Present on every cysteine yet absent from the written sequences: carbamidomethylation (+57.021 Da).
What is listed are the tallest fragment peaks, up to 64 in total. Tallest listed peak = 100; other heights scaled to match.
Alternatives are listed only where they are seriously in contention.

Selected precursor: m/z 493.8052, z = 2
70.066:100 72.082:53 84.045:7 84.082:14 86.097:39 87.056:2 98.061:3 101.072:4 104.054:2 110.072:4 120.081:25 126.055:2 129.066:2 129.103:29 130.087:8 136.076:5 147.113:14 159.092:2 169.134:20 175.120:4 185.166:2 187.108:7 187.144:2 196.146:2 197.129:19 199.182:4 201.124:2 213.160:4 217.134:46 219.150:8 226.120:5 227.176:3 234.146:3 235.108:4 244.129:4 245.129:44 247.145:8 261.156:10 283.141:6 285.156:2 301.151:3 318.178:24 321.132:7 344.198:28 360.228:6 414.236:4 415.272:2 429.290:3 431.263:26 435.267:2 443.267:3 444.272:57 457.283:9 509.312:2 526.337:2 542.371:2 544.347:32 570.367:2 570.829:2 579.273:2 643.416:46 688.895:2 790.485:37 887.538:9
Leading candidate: VPFVILGNK, near certain, 99%
Modified residues: none; Precursor error: -0.2 ppm; Cleavages seen: 8 of 8; Measured neutral mass: 985.596 Da; Order not shown by the fragments: none
What each peak is:
147.11,y1
261.16,y2
318.18,y3
431.26,y4
544.35,y5
643.42,y6
790.49,y7
887.54,y8
444.27,y8²⁺
197.13,b2
344.20,b3
443.27,b4
129.10,y1-H2O
130.09,y1-NH3
244.13,y2-NH3
301.15,y3-NH3
414.24,y4-NH3
169.13,a2
415.27,a4
185.17,VI-CO internal
199.18,IL-CO internal
213.16,VI internal
217.13,PF-CO internal
219.15,FV-CO internal
227.18,IL internal
245.13,PF internal
247.15,FV internal
285.16,LGN internal
360.23,FVI internal
457.28,PFVI internal
570.37,PFVIL internal
70.07,Imm-P
72.08,Imm-V
84.08,Imm-K-NH3
86.10,Imm-L/I
87.06,Imm-N
120.08,Imm-F

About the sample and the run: The sample originates from Fusarium graminearum. Experimental condition: extract: stress granule-enriched fraction. Cleaved with trypsin. Mass spectrometer: Q Exactive.